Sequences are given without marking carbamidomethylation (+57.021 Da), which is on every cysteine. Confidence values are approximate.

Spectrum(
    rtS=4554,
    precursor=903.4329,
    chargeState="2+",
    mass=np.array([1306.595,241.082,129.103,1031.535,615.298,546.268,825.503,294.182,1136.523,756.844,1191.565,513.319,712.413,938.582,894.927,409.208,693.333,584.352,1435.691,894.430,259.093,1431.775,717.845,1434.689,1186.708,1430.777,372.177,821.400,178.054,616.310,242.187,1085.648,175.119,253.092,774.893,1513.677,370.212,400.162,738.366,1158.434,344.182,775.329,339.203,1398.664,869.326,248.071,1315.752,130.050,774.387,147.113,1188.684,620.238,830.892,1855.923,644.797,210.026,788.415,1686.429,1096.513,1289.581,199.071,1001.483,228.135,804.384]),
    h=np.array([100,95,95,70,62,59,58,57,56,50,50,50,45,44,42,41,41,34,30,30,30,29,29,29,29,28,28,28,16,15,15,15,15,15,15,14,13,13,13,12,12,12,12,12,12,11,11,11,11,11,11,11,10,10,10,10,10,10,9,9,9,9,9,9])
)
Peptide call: (ac)-SELKDCPLQFHDFK, 99%
Intensity explained: 63%; Backbone bonds with an ion: 12 of 13; From protein: Transcriptional adapter 3 (TADA3, O75528)
Annotated peaks: y1-H2O (129.103), b1 (130.050), y1 (147.113), b2-H2O (241.082), int LK (242.187), int HD (253.092), b2 (259.093), y2 (294.182), int PLQ (339.203), a3 (344.182), b3 (372.177), int FHD (400.162), y3 (409.208), y4 (546.268), b5 (615.298), y10-H2O++ (644.797), y5 (693.333), y11++ (717.845), b12++ (756.844), y12++ (774.387), y12++ M+1 (774.893), b6 (775.329), y6 (821.400), precursor-H2O++ (894.430), precursor-NH3++ (894.927), y8 (1031.535), b9-NH3 (1096.513), y9 (1191.565), y10 (1306.595), y11 (1434.689), y11 M+1 (1435.691)

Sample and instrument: The sample analysed here came from Homo sapiens. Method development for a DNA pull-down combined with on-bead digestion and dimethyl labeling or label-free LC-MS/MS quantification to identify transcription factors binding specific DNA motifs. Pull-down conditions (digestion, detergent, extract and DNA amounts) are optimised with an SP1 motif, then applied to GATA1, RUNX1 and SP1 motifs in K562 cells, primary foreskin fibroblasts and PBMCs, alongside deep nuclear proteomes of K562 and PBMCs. The protease used was trypsin. The spectra were recorded with HCD fragmentation.